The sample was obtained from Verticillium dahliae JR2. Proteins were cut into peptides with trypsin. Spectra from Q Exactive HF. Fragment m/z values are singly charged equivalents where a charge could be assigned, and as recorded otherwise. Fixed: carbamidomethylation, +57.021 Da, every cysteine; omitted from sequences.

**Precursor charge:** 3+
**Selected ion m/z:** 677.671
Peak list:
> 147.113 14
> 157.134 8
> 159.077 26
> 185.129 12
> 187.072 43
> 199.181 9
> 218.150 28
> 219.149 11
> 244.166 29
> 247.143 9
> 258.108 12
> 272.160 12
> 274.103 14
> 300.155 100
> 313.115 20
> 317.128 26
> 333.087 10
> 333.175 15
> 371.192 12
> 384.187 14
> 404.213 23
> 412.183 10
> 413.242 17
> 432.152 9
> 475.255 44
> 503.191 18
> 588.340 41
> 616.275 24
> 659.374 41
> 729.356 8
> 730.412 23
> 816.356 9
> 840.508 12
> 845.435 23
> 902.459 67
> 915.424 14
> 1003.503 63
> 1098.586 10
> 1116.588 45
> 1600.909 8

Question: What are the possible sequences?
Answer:
1. DAIIADCGVLTGDAALAADAK 99%

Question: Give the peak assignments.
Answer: 147.113 [y1], 157.134 [internal-AI-CO], 159.077 [a2], 185.129 [internal-AI], 187.072 [b2], 218.150 [y2], 258.108 [internal-DAA], 272.160 [a3], 274.103 [internal-TGD], 300.155 [b3], 317.128 [internal-CGV], 333.087 [internal-DCG], 333.175 [y3], 371.192 [internal-DAAL], 404.213 [y4], 413.242 [b4], 475.255 [y5], 588.340 [y6], 659.374 [y7], 730.412 [y8], 816.356 [b8], 845.435 [y9], 902.459 [y10], 915.424 [b9], 1003.503 [y11], 1098.586 [y12-H2O], 1116.588 [y12]